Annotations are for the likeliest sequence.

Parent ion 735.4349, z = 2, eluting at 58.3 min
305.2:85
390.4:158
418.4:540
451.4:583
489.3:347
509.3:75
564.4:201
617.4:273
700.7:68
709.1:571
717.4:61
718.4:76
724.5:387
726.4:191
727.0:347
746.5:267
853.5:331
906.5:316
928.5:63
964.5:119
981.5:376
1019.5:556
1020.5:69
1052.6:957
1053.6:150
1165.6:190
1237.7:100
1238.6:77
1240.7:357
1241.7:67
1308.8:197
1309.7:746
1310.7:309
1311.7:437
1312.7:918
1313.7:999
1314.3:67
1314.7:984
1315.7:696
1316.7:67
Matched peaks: a1 at 390.4; b1 at 418.4; y1 at 451.4; b2 at 489.3; y2 at 564.4; b3 at 617.4; a4 at 718.4; y3 at 724.5; prec-H2O 2+ at 726.4; b4 at 746.5; y4 at 853.5; b5 at 906.5; y5-NH3 at 964.5; y5 at 981.5; b6 at 1019.5; b6 isotope at 1020.5; y6 at 1052.6; y6 isotope at 1053.6
Suggested sequence: (tmtpro)-LAQEC(cam)IK(tmtpro) (prob. 0.99)
Mods: a TMTpro tag on the N-terminus, carbamidomethylation on C5 and a TMTpro tag on K7; Formula: C52[13C]14H114N12[15N]4O18S; Theoretical neutral mass: 1468.8569 Da; Share of listed intensity explained: 44%; Bonds covered: 6 of 6; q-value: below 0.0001; Taxon: Streptomyces formicae; Observed mass: 1468.855 Da; Residues whose order the peaks leave open: none

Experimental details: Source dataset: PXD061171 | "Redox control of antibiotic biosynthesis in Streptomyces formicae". Species sampled: Streptomyces formicae. Sample details: material: whole-cell biomass; medium: SFM agar; time: 5 days growth. The proteins were cleaved with trypsin. These are CID spectra acquired on Orbitrap Eclipse. Fragments were measured at unit resolution, so match them within 0.5 m/z.